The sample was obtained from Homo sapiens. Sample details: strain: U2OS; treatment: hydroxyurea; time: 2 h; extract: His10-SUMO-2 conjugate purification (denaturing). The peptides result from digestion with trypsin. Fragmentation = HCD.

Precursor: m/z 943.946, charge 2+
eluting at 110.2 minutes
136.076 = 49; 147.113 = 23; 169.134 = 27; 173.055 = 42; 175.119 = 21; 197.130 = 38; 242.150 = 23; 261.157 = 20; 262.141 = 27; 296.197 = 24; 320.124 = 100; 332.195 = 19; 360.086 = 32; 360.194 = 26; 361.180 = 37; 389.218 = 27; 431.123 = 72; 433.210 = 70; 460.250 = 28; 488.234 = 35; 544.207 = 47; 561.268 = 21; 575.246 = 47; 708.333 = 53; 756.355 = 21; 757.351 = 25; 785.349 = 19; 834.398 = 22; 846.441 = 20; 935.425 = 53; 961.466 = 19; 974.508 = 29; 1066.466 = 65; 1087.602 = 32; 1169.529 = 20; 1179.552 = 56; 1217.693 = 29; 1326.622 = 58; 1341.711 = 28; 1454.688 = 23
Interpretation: [Carbamyl]-EFIQFLMTNEETVDK
Probability correct: 0.99
Not ruled out: none found
Mods: carbamylation on the N-terminus | Molecular formula: C83H127N19O29S | Monoisotopic mass: 1885.8768 Da | Cleavages seen: 10 of 14 | Source protein: Zinc finger protein 644 (ZNF644, Q9H582) | Organism: Homo sapiens | Order taken from the database: N9-V13
Ions assigned: 147.113: y1 | 173.055: b1 | 242.150: internal IQ | 261.157: internal FI | 262.141: y2 | 320.124: b2 | 389.218: internal FIQ | 433.210: b3 | 561.268: b4 | 708.333: b5 | 834.398: y7 | 935.425: y8 | 1066.466: y9 | 1179.552: y10 | 1326.622: y11 | 1454.688: y12